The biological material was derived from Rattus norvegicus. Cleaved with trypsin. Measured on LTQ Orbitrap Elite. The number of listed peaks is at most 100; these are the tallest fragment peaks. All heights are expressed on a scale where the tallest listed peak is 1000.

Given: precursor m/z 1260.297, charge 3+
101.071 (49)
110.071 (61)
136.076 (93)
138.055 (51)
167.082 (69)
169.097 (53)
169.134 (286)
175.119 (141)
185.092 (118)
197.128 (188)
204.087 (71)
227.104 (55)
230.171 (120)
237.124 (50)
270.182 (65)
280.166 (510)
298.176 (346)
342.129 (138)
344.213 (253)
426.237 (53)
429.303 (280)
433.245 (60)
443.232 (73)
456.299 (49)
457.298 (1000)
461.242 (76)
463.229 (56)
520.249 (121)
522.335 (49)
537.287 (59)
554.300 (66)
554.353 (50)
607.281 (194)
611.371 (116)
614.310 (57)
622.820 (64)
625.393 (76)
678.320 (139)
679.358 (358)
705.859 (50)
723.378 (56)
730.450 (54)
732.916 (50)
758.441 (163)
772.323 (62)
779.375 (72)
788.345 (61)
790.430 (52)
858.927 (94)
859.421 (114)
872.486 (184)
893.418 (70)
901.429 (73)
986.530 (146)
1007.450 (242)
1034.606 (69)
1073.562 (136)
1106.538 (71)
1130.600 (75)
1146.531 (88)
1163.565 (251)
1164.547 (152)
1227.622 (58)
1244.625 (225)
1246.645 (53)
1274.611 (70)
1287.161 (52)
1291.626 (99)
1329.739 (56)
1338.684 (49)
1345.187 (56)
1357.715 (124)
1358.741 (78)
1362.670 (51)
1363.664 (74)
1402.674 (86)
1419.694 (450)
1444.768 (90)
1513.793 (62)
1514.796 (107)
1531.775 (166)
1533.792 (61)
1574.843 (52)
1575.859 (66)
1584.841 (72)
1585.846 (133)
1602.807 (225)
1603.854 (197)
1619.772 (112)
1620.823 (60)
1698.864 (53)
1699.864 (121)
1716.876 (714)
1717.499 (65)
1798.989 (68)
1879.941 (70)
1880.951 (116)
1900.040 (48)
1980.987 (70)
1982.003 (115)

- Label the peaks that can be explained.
  175.119 y1, 463.229 y4, 520.249 y5, 607.281 y6, 678.320 y7, 779.375 y8, 893.418 y9, 1007.450 y10, 1106.538 y11, 1619.772 y17, 858.927 y18^2+, 344.213 b1, 457.298 b2, 554.353 b3, 611.371 b4, 758.441 b5, 872.486 b6, 986.530 b7, 1073.562 b8, 1130.600 b9, 1244.625 b10, 1357.715 b11, 1531.775 b13, 1602.807 b14, 1699.864 b15, 1146.531 y12-17, 429.303 a2, 730.450 a5, 280.166 internal-PVT-18, 298.176 internal-PVT, 426.237 internal-PSIGA, 461.242 internal-PVTY, 101.071 immonium Q, 136.076 immonium Y, 230.171 cleaved tag, 859.421 y18^2+ M+1

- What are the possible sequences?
  (+229.16)-NIPGFNNSGNISSAPVTYPSIGAQGVNNTASGSNSR
Conf.: 0.99

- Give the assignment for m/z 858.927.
  m/z 858.927: y18^2+, the last 18 residues (PSIGAQGVNNTASGSNSR), charge 2+.

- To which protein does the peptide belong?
  ATP-dependent RNA helicase DDX42 (Ddx42, A0A8I5ZLP6), residues 817 to 852.

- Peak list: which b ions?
  b1, b2, b3, b4, b5, b6, b7, b8, b9, b10, b11, b13, b14 and b15.

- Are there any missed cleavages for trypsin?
  Zero missed sites.